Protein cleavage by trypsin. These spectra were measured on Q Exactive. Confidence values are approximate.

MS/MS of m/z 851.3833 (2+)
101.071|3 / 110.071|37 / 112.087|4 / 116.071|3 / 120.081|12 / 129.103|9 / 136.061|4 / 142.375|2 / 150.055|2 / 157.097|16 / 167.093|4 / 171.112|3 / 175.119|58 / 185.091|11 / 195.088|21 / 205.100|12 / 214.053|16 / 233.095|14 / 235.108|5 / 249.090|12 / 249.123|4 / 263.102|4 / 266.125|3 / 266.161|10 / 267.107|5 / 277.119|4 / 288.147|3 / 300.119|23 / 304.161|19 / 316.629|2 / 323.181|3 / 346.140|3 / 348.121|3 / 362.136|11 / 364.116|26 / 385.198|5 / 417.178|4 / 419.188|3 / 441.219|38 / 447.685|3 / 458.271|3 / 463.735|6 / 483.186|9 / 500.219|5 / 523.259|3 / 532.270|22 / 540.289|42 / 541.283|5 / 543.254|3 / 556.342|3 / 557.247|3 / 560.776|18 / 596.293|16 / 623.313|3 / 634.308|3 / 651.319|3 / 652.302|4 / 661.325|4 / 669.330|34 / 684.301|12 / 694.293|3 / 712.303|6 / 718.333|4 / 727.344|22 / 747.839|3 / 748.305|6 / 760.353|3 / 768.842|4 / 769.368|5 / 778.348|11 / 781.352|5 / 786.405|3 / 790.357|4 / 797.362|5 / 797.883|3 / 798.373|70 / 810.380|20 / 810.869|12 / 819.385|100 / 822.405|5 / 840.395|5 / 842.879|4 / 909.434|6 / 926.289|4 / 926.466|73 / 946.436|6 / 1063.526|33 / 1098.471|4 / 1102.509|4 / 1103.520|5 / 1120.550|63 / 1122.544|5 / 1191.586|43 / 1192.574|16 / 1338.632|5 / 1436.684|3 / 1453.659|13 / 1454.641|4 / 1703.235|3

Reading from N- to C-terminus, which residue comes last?
R, that is, arginine.

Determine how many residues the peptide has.
14 residues long.

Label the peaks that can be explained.
819.385 = precursor-CH4SO(2+) | 926.466 = y7 | 798.373 = y6 | 1120.550 = y9 | 175.119 = y1 | 1191.586 = y10 | 540.289 = y4 | 441.219 = y3 | 110.071 = imm. H | 669.330 = y5 | 1063.526 = y8 | 364.116 = b3 | 300.119 = b3-CH4SO | 532.270 = y8(2+) | 727.344 = y12(2+) | 195.088 = int(GH) | 304.161 = y2 | 560.776 = y9(2+) | 596.293 = y10(2+) | 120.081 = imm. F | 249.090 = b2 | 185.091 = b2-CH4SO | 266.161 = int(HK) | 463.735 = y7(2+) | 909.434 = y7-NH3 | 712.303 = b7-CH4SO | 840.395 = b8-CH4SO | 235.108 = int(DF-CO) | 1103.520 = y9-NH3 | 267.107 = int(HE) | 781.352 = y6-NH3 | 718.333 = y12-H2O(2+) | 842.879 = precursor-NH3(2+) | 661.325 = y11-NH3(2+) | 112.087 = imm. R-NH3 | 652.302 = y5-NH3 | 167.093 = int(GH-CO) | 263.102 = int(DF) | 266.125 = int(AGH) | 523.259 = y4-NH3 | 323.181 = int(GHK) | 651.319 = y5-H2O

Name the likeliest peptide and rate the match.
TM[Oxidation]DFAGHKEEVHER
Match confidence: 0.99
Not ruled out: none in contention

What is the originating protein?
Ketol-acid reductoisomerase, mitochondrial (ilv-2, P38674), residues 56 to 69.

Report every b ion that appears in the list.
b2 and b3.

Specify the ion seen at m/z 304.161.
m/z 304.161: y2, the last 2 residues (ER), charge 1+.

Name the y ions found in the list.
y1, y2, y3, y4, y5, y6, y7, y8, y9, y10 and y12.